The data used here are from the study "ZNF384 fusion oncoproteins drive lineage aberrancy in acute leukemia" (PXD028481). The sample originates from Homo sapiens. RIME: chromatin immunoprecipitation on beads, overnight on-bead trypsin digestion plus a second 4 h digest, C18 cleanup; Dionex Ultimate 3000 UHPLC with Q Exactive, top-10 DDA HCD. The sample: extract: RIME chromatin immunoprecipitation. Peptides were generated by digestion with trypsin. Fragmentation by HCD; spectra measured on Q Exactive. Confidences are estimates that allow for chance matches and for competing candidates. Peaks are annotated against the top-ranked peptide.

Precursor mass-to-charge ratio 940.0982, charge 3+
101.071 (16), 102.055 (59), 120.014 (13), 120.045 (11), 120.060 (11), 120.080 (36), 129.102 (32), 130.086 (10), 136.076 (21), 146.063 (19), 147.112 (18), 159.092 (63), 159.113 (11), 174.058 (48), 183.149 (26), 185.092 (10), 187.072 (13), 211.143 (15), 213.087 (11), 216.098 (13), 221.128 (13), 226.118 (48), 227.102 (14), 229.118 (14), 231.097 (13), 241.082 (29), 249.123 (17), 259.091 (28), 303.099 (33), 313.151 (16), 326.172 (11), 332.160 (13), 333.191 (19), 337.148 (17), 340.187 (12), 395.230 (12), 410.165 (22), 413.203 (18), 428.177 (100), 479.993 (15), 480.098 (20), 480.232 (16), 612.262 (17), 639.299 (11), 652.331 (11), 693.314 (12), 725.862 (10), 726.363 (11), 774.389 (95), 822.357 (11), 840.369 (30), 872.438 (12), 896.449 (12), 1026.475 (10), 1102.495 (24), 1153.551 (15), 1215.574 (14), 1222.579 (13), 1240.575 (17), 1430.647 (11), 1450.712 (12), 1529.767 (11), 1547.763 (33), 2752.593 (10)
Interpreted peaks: 147.11 y1, 333.19 y2, 896.45 y7, 1153.55 y9, 1240.58 y10, 1450.71 y12, 725.86 y12 2+, 1547.76 y13, 774.39 y13 2+, 174.06 b1, 303.10 b2, 129.10 y1-H2O, 130.09 y1-NH3, 1222.58 y10-H2O, 1529.77 y13-H2O, 146.06 a1, 313.15 int PQS, 326.17 int VEP, 395.23 int PPLS, 413.20 int PSVE, 428.18 int PQSD, 612.26 int PQSDPS, 652.33 int PPLSQE, 101.07 imm(Q), 102.06 imm(E), 120.08 imm(F), 159.09 imm(W), 726.36 y12 2+ M+1
Shortlist:
  [Acetyl]-MEEPQSDPSVEPPLSQETFSDLWK (highly likely)
PTMs: acetylation on the N-terminus
Precursor error: +1.3 ppm
Share of listed intensity explained: 57%
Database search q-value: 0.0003
Protein's organism: Homo sapiens
Observed mass: 2817.273 Da
Order taken from the database: E3-E11, P13-L14, Q16-E17, T18-L22